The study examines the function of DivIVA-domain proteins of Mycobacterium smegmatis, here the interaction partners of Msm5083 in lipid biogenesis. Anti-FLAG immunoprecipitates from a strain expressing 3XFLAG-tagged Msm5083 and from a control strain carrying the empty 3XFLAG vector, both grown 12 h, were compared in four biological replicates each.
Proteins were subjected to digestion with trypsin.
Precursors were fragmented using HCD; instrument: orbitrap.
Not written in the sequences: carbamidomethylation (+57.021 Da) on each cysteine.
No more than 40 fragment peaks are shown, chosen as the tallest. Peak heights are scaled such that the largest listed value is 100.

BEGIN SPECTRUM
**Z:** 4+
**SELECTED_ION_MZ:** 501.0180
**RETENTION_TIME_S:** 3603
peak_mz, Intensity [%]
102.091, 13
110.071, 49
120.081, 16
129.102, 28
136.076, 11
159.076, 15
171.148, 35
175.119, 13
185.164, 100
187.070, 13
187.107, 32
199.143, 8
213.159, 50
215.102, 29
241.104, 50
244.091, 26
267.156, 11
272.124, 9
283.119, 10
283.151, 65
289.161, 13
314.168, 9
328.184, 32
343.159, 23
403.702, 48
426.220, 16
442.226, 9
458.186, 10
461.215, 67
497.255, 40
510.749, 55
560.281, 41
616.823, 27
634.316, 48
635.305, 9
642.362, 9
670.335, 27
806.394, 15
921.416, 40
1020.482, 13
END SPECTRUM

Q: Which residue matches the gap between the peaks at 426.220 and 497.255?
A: Between the peaks lies a gap of 71.035, matching alanine (A), for which the residue mass is 71.037.

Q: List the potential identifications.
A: LVDAGVDVLVVDTAHAHNR (firm, 99%)

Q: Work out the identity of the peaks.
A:
y1 175.119
y2 289.161
y3 426.220
y4 497.255
y5 634.316
y7 806.394
y7^2 403.702
y8 921.416
y8^2 461.215
y9 1020.482
y9^2 510.749
y10^2 560.281
y11^2 616.823
b2 213.159
b3 328.184
b7 670.335
a2 185.164
int. DA-28 159.076
int. VV-28 171.148
int. DA 187.070
int. VD-28 187.107
int. VV 199.143
int. VD 215.102
int. DAG 244.091
int. GVD 272.124
int. VDV 314.168
int. VDAG 343.159
immonium H 110.071

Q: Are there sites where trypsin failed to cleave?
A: The peptide contains none.

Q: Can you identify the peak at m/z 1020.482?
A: Ion y9 is the peak at m/z 1020.482: the last 9 residues (VDTAHAHNR), charge 1+.